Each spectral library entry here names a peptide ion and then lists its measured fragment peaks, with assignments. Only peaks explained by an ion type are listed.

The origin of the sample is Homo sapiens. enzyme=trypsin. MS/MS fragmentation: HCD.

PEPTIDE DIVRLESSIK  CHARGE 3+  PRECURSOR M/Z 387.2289
102.056 [3] Imm-E
129.103 [24] y1-H2O
130.087 [24] y1-NH3
147.113 [33] y1
201.124 [100] a2
229.119 [7] b2
260.198 [6] y2
347.231 [3] y3
416.749 [9] y7++
434.262 [6] y4
457.279 [5] y8-H2O++
457.775 [3] y8-NH3++
466.284 [84] y8++
498.306 [6] int. VRLE
676.391 [2] y6
Reliability: confident

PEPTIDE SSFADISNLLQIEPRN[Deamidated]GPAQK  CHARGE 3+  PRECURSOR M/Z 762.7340
102.055 [5] Imm-E
120.080 [100] Imm-F
129.102 [9] y1-H2O
147.076 [7] a2
147.112 [5] y1
175.070 [8] b2
191.117 [7] int. FA-CO
201.122 [9] int. IS
202.081 [10] int. SN
207.112 [5] int. SF-CO
219.112 [7] int. FA
229.117 [5] int. DI
235.106 [4] int. SF
304.127 [32] b3-H2O
315.164 [13] int. ISN
322.138 [14] b3
334.138 [17] int. FAD
393.174 [6] b4
428.249 [5] int. ISNL
434.733 [4] y8++
490.189 [5] b5-H2O
500.280 [18] y5
508.200 [9] b5
676.367 [8] y12++
789.929 [5] y14++
833.445 [21] y15++
868.458 [14] y8
889.988 [6] y16++
947.499 [11] y17++
983.015 [11] y18++
997.500 [7] y9
1110.583 [6] y10
1238.642 [6] y11
Reliability: fairly confident